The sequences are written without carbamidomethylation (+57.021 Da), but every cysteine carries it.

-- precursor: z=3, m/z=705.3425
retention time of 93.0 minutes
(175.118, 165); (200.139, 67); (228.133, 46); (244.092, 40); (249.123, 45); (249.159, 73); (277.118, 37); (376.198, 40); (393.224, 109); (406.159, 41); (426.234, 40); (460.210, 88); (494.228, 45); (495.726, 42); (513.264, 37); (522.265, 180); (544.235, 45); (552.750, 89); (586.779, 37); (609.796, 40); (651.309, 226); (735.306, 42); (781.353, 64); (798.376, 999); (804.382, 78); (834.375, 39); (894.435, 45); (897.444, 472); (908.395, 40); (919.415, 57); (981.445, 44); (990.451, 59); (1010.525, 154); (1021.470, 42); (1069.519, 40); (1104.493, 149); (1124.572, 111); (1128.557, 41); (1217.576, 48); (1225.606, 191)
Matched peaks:
y1 +R: 175.118
y3 +FA: 393.224
y4 +E: 522.265
y5 +E: 651.309
y6 +F: 798.376
y7 +V: 897.444
y8 +L: 1010.525
y9 +N: 1124.572
b4: 426.234
b5 +S: 513.264
b7 +YQ: 804.382
b8 +D: 919.415
b8^2+: 460.210
b9 +A: 990.451
b9^2+: 495.726
b10 +N: 1104.493
b10^2+: 552.750
b11 +L: 1217.576
y3-17: 376.198
y6-17: 781.353
b10-17^2+: 544.235
int AK: 200.139
int NL: 228.133
int QD: 244.092
int FE-28: 249.123
int FE: 277.118
int FEE: 406.159
Rank 1: PAKESYQDANLVFEEFAR
Reliability: 0.99
Modifications: none; Molecular formula: C95H140N24O31; Mass error: -2.8 ppm; Matched intensity: 83%; Bonds covered: 12 of 17; Species: Homo sapiens; Precursor neutral mass: 2113.006 Da; Specificity: one end was not made by the enzyme

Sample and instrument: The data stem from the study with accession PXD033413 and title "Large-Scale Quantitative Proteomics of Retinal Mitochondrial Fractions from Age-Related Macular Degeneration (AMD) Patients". The sample comes from Homo sapiens. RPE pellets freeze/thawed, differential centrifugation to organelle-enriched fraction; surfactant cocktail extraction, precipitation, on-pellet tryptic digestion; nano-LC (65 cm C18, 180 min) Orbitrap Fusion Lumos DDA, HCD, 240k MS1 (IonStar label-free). Experimental condition: material: retinal pigment epithelium, organelle-enriched fraction; clinical group: no AMD (Minnesota Grading System stage 1). Proteins were digested with trypsin. The mass spectrometer used for acquisition was Orbitrap Fusion Lumos.